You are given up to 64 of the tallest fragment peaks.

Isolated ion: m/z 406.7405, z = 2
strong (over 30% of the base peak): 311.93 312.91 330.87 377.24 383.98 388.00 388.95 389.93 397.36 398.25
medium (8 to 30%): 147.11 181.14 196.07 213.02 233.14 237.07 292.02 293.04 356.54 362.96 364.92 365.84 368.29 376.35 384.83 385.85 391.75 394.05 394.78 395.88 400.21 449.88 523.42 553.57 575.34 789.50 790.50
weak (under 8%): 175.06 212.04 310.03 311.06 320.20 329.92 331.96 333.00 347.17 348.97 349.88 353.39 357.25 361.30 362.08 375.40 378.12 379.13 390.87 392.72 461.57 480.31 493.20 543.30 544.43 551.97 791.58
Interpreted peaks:
ion	m/z
y(1) +K	147.11
y(3) +KN	388.95
prec-18^2	397.36
Call: KHGTKNK (prob. 0.30)
Neutral mass: 811.466 Da

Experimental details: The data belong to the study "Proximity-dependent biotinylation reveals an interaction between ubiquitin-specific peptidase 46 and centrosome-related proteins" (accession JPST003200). Derived from Mus musculus. Sample details: strain: Neuro2a; material: cells; treatment: biotin; extract: streptavidin pull-down, SDS-PAGE gel slice, in-gel trypsin digest; method: nanoLC C18, LTQ-Orbitrap Velos Pro, data-dependent CID. Proteolytic enzyme: trypsin. Fragment masses are of low resolution, good to about 0.5 m/z.